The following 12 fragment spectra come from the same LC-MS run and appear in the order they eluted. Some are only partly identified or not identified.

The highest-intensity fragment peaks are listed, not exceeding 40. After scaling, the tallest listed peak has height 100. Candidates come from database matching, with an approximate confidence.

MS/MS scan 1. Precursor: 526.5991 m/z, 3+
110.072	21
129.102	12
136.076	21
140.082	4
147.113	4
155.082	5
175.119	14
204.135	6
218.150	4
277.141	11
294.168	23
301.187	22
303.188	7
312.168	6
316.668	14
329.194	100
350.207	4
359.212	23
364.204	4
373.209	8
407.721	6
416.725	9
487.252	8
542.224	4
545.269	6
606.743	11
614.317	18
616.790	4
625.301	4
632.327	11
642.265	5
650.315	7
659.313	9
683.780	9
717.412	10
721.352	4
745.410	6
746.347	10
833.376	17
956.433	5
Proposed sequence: HRPPGSISSNTDPGR
Certainty: 0.75
Peaks accounted for: 110.072 imm H | 155.082 int(PG) | 175.119 y(1) | 277.141 b(2)-NH3 | 294.168 b(2) | 312.168 y(3)-NH3 | 316.668 b(6) 2+ | 329.194 y(3) | 364.204 b(7)-H2O 2+ | 373.209 b(7) 2+ | 407.721 b(8)-H2O 2+ | 416.725 b(8) 2+ | 545.269 y(5) | 614.317 b(6)-H2O | 616.790 b(12)-NH3 2+ | 625.301 b(12) 2+ | 632.327 b(6) | 659.313 y(6) | 717.412 a(7) | 745.410 b(7) | 746.347 y(7) | 833.376 y(8)

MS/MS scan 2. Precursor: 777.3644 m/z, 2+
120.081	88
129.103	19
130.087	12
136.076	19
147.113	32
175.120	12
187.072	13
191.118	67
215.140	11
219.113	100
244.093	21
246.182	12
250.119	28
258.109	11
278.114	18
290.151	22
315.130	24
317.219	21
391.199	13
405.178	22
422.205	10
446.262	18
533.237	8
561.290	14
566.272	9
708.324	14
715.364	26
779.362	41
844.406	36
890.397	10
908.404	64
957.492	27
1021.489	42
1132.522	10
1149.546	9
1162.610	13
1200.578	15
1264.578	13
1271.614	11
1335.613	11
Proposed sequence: FAADQLEAM[Oxidation]DEAVK
Certainty: 0.75
Peaks accounted for: 120.081 imm F | 129.103 y(1)-H2O | 130.087 y(1)-NH3 | 147.113 y(1) | 187.072 int(AD) | 191.118 a(2) | 219.113 b(2) | 244.093 int(DQ) | 246.182 y(2) | 258.109 int(AAD) | 290.151 b(3) | 315.130 int(ADQ) | 317.219 y(3) | 405.178 b(4) | 446.262 y(4) | 533.237 b(5) | 561.290 y(5) | 566.272 y(10)-H2O 2+ | 708.324 y(6) | 715.364 y(7)-CH4SO | 779.362 y(7) | 844.406 y(8)-CH4SO | 890.397 y(8)-H2O | 908.404 y(8) | 957.492 y(9)-CH4SO | 1021.489 y(9) | 1132.522 y(10)-NH3 | 1149.546 y(10) | 1200.578 y(11)-CH4SO | 1264.578 y(11) | 1271.614 y(12)-CH4SO | 1335.613 y(12)

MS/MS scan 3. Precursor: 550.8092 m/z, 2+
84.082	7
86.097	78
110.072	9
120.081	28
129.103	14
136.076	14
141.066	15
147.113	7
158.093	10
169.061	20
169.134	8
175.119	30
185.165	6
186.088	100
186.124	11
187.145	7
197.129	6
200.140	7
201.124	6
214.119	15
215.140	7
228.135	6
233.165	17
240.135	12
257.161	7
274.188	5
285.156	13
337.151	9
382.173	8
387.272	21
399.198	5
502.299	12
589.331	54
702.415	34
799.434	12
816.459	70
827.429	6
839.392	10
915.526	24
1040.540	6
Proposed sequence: ANVNISDIVR
Certainty: 0.75
Peaks accounted for: 86.097 imm L/I | 158.093 a(2) | 169.061 b(2)-NH3 | 175.119 y(1) | 186.088 b(2) | 186.124 int(NV-CO) | 200.140 int(NI-CO) | 201.124 int(IS) | 214.119 int(NV) | 228.135 int(NI) | 257.161 a(3) | 274.188 y(2) | 285.156 b(3) | 382.173 b(4)-NH3 | 387.272 y(3) | 399.198 b(4) | 502.299 y(4) | 589.331 y(5) | 702.415 y(6) | 799.434 y(7)-NH3 | 816.459 y(7) | 827.429 b(8) | 915.526 y(8)

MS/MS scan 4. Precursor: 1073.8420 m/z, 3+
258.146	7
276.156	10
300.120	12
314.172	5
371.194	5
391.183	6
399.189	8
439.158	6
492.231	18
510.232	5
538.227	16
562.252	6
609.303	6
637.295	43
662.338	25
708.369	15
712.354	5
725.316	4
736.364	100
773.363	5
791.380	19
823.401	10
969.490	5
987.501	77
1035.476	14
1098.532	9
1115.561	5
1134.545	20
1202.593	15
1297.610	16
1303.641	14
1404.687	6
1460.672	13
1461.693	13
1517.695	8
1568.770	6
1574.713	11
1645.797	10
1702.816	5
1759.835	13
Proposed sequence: not identified

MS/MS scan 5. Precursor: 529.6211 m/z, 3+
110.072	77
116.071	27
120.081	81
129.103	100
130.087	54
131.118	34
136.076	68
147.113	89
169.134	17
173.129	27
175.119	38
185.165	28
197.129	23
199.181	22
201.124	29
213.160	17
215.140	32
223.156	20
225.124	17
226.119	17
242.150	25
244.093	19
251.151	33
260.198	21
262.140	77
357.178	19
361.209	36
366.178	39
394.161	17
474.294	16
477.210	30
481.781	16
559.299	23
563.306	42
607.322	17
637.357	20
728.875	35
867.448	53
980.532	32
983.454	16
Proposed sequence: IHDLQITEYLVDK
Certainty: 0.75
Peaks accounted for: 110.072 imm H | 129.103 y(1)-H2O | 130.087 y(1)-NH3 | 136.076 imm Y | 147.113 y(1) | 185.165 int(LV-CO) | 197.129 int(IT-H2O) | 213.160 int(LV) | 215.140 int(IT) | 223.156 a(2) | 242.150 int(LQ) | 251.151 b(2) | 262.140 y(2) | 357.178 int(DLQ) | 361.209 y(3) | 366.178 b(3) | 394.161 int(TEY) | 474.294 y(4) | 607.322 b(5) | 637.357 y(5) | 728.875 y(12)-NH3 2+ | 867.448 y(7) | 980.532 y(8)

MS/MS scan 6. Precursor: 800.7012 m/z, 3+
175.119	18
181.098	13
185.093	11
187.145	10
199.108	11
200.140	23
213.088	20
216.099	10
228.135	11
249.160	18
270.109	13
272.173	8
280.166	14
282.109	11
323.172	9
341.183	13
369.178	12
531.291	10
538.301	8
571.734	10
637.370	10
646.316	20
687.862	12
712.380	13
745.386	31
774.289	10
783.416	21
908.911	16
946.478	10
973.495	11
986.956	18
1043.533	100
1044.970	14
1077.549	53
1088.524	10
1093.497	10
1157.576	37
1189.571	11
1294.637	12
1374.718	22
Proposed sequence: AGSPDGVMDEFHNPYAYNLFR
Certainty: 0.99
Share of listed intensity explained: 40%
Peaks accounted for: 175.119 y(1) | 216.099 b(3) | 270.109 int(PDG) | 369.178 int(PDGV) | 712.380 y(5) | 783.416 y(6) | 908.911 y(14) 2+ | 946.478 y(7) | 986.956 y(16) 2+ | 1043.533 y(8) | 1157.576 y(9) | 1294.637 y(10)

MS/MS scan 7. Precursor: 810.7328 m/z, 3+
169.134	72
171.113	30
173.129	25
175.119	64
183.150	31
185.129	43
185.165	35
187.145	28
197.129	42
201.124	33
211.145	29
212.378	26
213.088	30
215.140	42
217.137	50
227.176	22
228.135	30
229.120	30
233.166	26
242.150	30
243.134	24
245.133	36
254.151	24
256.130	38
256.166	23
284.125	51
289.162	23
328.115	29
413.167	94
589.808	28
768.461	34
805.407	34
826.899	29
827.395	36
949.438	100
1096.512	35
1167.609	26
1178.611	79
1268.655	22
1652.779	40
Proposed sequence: LMFNGTLPDDFPYINEETGKK isolated at M+1
Certainty: 0.55
Peaks accounted for: 217.137 a(2) | 245.133 b(2) | 589.808 y(10) 2+ | 805.407 y(7) | 826.899 y(14) 2+ | 827.395 y(14) 2+ iso1 | 1178.611 y(10) | 1652.779 y(14)

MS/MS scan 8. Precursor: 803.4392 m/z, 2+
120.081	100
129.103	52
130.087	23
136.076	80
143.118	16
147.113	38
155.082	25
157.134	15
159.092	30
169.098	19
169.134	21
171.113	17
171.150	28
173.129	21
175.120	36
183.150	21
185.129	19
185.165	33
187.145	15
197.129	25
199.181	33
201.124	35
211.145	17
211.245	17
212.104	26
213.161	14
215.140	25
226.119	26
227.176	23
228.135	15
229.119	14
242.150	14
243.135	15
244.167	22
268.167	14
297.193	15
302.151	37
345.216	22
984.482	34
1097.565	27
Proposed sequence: ALGPGLLGDAVYNAFK
Certainty: 0.80
Peaks accounted for: 120.081 imm F | 129.103 y(1)-H2O | 130.087 y(1)-NH3 | 136.076 imm Y | 147.113 y(1) | 157.134 a(2) | 185.129 b(2) | 212.104 int(GPG) | 242.150 b(3) | 268.167 int(LGP) | 984.482 y(9) | 1097.565 y(10)

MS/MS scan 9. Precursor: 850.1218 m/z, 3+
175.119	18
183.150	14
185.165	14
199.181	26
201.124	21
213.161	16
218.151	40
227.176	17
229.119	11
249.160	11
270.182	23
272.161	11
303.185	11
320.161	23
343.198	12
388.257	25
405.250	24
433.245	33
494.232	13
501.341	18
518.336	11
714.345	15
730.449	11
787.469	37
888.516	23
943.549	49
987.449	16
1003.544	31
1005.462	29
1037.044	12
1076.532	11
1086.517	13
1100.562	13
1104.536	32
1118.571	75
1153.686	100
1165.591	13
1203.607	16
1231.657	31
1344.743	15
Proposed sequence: TGLANDAAFAGVVLLDETGTQLGIAK isolated at M+3
Certainty: 0.50
Other candidates: TGLAN[Deamidated]DAAFAGVVLLDETGTQLGIAK isolated at M+2 (0.35)
Peaks accounted for, assuming the first: 201.124 y(2)-NH3 | 218.151 y(2) | 272.161 b(3) | 343.198 b(4) | 388.257 y(4) | 501.341 y(5) | 714.345 b(8) | 730.449 y(7) | 787.469 y(8) | 888.516 y(9)

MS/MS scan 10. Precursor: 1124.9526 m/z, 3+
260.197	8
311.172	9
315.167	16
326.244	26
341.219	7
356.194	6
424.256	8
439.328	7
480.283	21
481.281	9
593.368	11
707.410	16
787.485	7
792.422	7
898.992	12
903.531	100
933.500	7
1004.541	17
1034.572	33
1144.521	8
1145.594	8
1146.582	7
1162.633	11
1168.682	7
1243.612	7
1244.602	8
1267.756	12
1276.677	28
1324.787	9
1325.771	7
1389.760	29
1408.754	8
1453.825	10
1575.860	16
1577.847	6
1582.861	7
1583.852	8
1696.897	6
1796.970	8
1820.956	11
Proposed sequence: LVLINPHPIGNVGEENVSVLNQMPVNLGYLK isolated at M+2
Certainty: 0.95
Share of listed intensity explained: 76%
Peaks accounted for: 260.197 y(2) | 311.172 int(PVN) | 326.244 b(3) | 341.219 int(LIN) | 356.194 int(LNQ) | 424.256 int(PVNL) | 439.328 b(4) | 480.283 y(4) | 481.281 int(PIGNV) | 593.368 y(5) | 707.410 y(6) | 787.485 b(7) | 903.531 y(8) | 933.500 b(18)-NH3 2+ | 1034.572 y(9) | 1162.633 y(10) | 1168.682 b(11) | 1267.756 b(12) | 1276.677 y(11) | 1324.787 b(13) | 1389.760 y(12) | 1453.825 b(14) | 1575.860 y(14) | 1582.861 b(15) | 1583.852 b(15) iso1 | 1696.897 b(16)

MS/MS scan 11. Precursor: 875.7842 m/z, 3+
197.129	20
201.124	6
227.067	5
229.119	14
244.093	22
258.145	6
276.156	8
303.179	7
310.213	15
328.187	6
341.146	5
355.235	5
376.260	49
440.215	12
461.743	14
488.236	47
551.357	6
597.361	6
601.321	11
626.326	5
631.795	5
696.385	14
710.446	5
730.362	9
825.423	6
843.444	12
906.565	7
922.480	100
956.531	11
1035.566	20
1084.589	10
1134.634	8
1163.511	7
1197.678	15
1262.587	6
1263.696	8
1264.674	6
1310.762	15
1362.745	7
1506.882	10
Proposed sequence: VNQNGLMYGEGVVEVLPEGFGFLR isolated at M+1
Certainty: 0.90
Share of listed intensity explained: 42%
Peaks accounted for: 244.093 int(GEG) | 310.213 int(VLP) | 328.187 int(VVE) | 461.743 y(8) 2+ | 626.326 b(6) | 696.385 y(6) | 825.423 y(7) | 922.480 y(8) | 1035.566 y(9) | 1134.634 y(10) | 1163.511 b(11) | 1262.587 b(12) | 1362.745 y(12)

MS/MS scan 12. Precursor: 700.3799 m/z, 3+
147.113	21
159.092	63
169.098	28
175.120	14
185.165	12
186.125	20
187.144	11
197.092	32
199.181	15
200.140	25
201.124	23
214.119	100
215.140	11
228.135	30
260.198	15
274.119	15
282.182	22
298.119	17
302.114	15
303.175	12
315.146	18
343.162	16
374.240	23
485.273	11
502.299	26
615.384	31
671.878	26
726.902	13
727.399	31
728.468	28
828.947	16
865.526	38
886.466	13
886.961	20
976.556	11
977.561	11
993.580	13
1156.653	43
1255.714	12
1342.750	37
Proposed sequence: VNLDWQSVYQHLIQNLK isolated at M+1
Certainty: 0.99
Share of listed intensity explained: 82%
Peaks accounted for: 147.113 y(1) | 159.092 imm W | 186.125 a(2) | 197.092 b(2)-NH3 | 200.140 int(NL-CO) | 214.119 b(2) | 228.135 int(NL) | 260.198 y(2) | 274.119 int(DW-CO) | 302.114 int(DW) | 315.146 int(WQ) | 343.162 int(NLD) | 374.240 y(3) | 485.273 y(4)-NH3 | 502.299 y(4) | 615.384 y(5) | 671.878 y(11) 2+ | 726.902 y(12)-H2O 2+ | 727.399 y(12)-NH3 2+ | 728.468 y(6) | 828.947 y(13) 2+ | 865.526 y(7) | 886.466 y(14) 2+ | 886.961 y(14) 2+ iso1 | 976.556 y(8)-NH3 | 977.561 y(8)-NH3 iso1 | 993.580 y(8) | 1156.653 y(9) | 1255.714 y(10) | 1342.750 y(11)

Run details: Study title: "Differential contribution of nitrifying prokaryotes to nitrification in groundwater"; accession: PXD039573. Sample details: material: groundwater filter biomass (0.2 µm); setting: karstic carbonate rock aquifer groundwater; extract: phenol-chloroform protein extract, in-gel tryptic digest. The protease here was trypsin. Note that the data were acquired on Q Exactive HF with HCD fragmentation.